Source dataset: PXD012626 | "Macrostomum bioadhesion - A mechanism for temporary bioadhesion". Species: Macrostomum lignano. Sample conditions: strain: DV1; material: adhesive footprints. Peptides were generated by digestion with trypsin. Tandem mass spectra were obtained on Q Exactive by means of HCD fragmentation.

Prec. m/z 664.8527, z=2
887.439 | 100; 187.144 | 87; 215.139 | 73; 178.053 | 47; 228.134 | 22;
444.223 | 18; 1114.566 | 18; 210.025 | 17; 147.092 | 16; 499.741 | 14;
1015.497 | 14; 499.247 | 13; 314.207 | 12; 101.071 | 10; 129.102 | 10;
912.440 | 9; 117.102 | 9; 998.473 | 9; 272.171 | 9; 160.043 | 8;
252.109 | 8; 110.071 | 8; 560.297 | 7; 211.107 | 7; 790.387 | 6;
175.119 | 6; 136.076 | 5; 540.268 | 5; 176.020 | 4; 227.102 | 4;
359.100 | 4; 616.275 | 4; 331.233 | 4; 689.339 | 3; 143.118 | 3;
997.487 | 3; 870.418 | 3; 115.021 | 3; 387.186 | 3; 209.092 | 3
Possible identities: {"TIVQPTEC(+57.02)KPR": "99%"}
PTMs: carbamidomethylation on C8
Molecular formula: C56H97N17O18S
Calculated monoisotopic mass: 1327.6918 Da
Precursor error: -0.7 ppm
Explained intensity: 72%
Source protein: VWFA domain-containing protein (BOX15_Mlig022224g1, A0A267GJ37)
Position in protein: 1344-1354
Species: Macrostomum lignano
Measured neutral mass: 1327.691 Da
Stretches of unproven order: T1-I2, C8-K9
Marked peaks: imm. Q 101.07; y1 175.12; a2 187.14; b2 215.14; int. VQ 228.13; y2 272.17; b3 314.21; y6-NH3 2+ 387.19; y7 2+ 444.22; y8-H2O 2+ 499.25; y8-NH3 2+ 499.74; y4 560.30; int. PTEC(+57.02)K 616.28; y5 689.34; y6 790.39; y7-NH3 870.42; y7 887.44; y8-H2O 997.49; y8-NH3 998.47; y8 1015.50; y9 1114.57